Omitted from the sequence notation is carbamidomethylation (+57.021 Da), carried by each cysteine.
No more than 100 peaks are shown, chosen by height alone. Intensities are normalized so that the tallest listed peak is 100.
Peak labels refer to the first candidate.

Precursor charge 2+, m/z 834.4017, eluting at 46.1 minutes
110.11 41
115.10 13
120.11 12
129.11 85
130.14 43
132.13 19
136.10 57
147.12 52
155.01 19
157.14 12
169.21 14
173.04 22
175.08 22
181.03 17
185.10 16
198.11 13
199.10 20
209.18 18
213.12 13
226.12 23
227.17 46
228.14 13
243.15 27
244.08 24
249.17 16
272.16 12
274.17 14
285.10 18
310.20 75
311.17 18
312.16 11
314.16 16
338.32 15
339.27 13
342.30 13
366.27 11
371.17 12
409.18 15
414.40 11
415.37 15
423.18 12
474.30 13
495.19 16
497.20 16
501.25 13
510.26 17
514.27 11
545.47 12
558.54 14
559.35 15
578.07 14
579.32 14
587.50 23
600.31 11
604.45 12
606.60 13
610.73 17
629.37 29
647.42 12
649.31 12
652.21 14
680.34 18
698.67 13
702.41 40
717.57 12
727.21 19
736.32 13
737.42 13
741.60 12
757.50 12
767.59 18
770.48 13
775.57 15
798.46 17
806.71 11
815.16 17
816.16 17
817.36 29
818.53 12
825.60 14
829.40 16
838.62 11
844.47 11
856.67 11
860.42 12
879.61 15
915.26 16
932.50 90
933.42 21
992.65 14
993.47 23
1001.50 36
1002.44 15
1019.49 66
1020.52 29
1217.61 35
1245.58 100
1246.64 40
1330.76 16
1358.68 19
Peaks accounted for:
m/z 147.12: y1
m/z 310.20: y2
m/z 423.18: y3
m/z 649.31: y5
m/z 736.32: y6
m/z 647.42: y11(2+)
m/z 474.30: b4
m/z 587.50: b5
m/z 702.41: b6
m/z 817.36: b7
m/z 932.50: b8
m/z 1019.49: b9
m/z 1245.58: b11
m/z 1358.68: b12
m/z 226.12: b2-H2O
m/z 227.17: b2-NH3
m/z 1001.50: b9-H2O
m/z 129.11: a1
m/z 559.35: a5
m/z 825.60: precursor-H2O(2+)
m/z 136.10: Y immonium
m/z 818.53: b7 isotope
m/z 933.42: b8 isotope
m/z 1020.52: b9 isotope
m/z 1246.64: b11 isotope
Suggested sequence: RSMVLDDDSPEIYK
Probability: 99%
Alternatives: none found
Mods: none; Molecular formula: C71H114N18O26S; Theoretical neutral mass: 1666.7872 Da; Matched intensity: 43%; From protein: Nexilin (Nexn, Q7TPW1); Protein positions: 280-293; Organism: Mus musculus; Observed mass: 1666.789 Da

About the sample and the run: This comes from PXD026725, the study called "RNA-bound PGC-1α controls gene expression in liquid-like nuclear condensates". Taxonomy: Mus musculus. Proteins were proteolysed with trypsin. Expect fragment mass errors of up to 0.5 m/z.